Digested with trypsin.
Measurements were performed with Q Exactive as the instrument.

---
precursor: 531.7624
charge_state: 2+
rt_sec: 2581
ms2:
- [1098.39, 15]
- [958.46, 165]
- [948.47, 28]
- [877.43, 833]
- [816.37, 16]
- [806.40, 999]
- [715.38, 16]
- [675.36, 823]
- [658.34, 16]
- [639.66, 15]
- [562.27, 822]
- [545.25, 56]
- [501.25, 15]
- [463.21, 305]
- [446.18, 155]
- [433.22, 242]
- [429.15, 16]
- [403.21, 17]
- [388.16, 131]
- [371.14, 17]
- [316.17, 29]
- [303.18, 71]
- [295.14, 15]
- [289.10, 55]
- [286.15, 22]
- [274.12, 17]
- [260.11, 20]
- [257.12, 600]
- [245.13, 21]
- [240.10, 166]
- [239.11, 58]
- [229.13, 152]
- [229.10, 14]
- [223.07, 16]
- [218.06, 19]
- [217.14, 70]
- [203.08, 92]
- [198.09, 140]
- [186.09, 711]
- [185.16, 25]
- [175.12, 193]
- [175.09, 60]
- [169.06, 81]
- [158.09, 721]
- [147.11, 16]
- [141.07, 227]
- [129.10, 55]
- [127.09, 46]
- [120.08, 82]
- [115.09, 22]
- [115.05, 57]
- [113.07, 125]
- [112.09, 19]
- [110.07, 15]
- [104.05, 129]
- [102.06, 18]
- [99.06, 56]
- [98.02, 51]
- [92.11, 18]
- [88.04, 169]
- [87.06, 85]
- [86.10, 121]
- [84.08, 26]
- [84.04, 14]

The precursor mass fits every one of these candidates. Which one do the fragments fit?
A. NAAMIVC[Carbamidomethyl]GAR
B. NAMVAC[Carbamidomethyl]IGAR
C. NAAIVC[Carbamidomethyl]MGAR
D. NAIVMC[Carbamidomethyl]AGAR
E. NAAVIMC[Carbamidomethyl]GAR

NAAMIVC[Carbamidomethyl]GAR, candidate A. Compare the matched b and y ions: 12 for A, 5 for B, 7 for C, 5 for D and 8 for E.

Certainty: 99%
Fragment annotation: y1 = 175.12 | y3 = 303.18 | y4 = 463.21 | y5 = 562.27 | y6 = 675.36 | y7 = 806.40 | y8 = 877.43 | y9 = 948.47 | b2 = 186.09 | b3 = 257.12 | b4 = 388.16 | b5 = 501.25 | y3-NH3 = 286.15 | y4-NH3 = 446.18 | y5-NH3 = 545.25 | y6-NH3 = 658.34 | b2-NH3 = 169.06 | b3-H2O = 239.11 | b3-NH3 = 240.10 | b4-NH3 = 371.14 | a1 = 87.06 | a2 = 158.09 | a3 = 229.13 | int. AM-CO = 175.09 | int. AM = 203.08 | int. MI-CO = 217.14 | int. C[Carbamidomethyl]G = 218.06 | int. MI = 245.13 | int. VC[Carbamidomethyl] = 260.11 | int. AAM = 274.12 | int. C[Carbamidomethyl]GA = 289.10 | int. AMI = 316.17 | imm. L/I = 86.10 | imm. M = 104.05 | imm. R-NH3 = 112.09